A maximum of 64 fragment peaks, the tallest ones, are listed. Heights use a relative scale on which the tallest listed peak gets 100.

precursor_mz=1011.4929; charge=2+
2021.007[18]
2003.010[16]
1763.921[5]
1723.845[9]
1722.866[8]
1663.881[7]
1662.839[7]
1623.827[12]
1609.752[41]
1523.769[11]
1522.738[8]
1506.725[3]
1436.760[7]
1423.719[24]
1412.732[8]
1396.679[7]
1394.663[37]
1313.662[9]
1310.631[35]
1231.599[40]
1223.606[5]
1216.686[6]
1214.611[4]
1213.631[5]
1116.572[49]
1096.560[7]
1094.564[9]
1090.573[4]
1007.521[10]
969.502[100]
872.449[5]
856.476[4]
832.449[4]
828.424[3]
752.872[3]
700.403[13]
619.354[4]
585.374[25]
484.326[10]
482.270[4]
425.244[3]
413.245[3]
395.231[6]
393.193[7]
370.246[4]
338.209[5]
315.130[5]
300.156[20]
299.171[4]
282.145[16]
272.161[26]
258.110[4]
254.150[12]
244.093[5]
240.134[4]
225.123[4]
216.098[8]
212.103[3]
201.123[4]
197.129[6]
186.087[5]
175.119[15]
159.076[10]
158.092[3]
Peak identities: 175.119 (y1 +R); 484.326 (y4 +PIV); 585.374 (y5 +T); 700.403 (y6 +D); 872.449 (y8 +GD); 969.502 (y9 +P); 1116.572 (y10 +F); 1231.599 (y11 +D); 1394.663 (y12 +Y); 1609.752 (y14 +SQ); 300.156 (b2 +E(cam)L); 413.245 (b3 +L); 158.092 (y1-NH3); 370.246 (y3-NH3); 282.145 (b2-H2O); 395.231 (b3-H2O); 159.076 (a1); 272.161 (a2); 201.123 (internal LS); 216.098 (internal SQ)
Potential peptides:
- E(cam)LLSQYDFPGDDTPIVR | about even
- (cam)-ELLSQYDFPGDDTPIVR | less likely
These differ only in where the modification sits.

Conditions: Species of origin: Enterobacter cloacae. Sample details: strain: ATCC 23355; material: cell lysate; extract: streptavidin enrichment of click-labelled proteins. Proteolysis: trypsin. Analysis was carried out on Q Exactive Plus. Fragment peaks have been charge-reduced to 1+ wherever their charge could be determined.